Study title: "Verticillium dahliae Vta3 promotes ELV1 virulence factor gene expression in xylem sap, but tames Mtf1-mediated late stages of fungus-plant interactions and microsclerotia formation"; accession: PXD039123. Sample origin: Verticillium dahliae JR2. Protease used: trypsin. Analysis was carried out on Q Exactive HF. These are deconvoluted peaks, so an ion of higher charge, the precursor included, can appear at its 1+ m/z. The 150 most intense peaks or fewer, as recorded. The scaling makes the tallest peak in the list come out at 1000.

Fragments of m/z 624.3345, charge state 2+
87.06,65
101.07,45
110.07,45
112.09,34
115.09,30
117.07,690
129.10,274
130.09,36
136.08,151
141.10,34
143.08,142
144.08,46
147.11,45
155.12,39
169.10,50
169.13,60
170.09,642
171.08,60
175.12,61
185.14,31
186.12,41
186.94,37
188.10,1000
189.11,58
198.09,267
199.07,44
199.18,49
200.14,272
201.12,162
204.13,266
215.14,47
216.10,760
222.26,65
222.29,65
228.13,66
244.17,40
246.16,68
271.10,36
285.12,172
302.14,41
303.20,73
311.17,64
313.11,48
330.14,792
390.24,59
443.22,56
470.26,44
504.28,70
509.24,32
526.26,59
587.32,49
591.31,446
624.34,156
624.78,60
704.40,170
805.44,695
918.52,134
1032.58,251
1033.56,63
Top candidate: [+57.0215]-SANITISNSVGK
Chance of being right: 0.70
Alternatives: n/a
Measured neutral mass: 1246.654 Da
Marked peaks:
87.06,imm. N
117.07,a1
129.10,y1-H2O
130.09,y1-NH3
147.11,y1
186.12,y2-H2O
188.10,a2
189.11,a2+i
198.09,b2-H2O
200.14,NI-CO internal
201.12,IS internal
204.13,y2
215.14,IT internal
216.10,b2
228.13,NI internal
302.14,a3
303.20,y3
313.11,b3-NH3
330.14,b3
390.24,y4
443.22,b4
504.28,y5
526.26,b5-H2O
591.31,y6
704.40,y7
805.44,y8
918.52,y9
1032.58,y10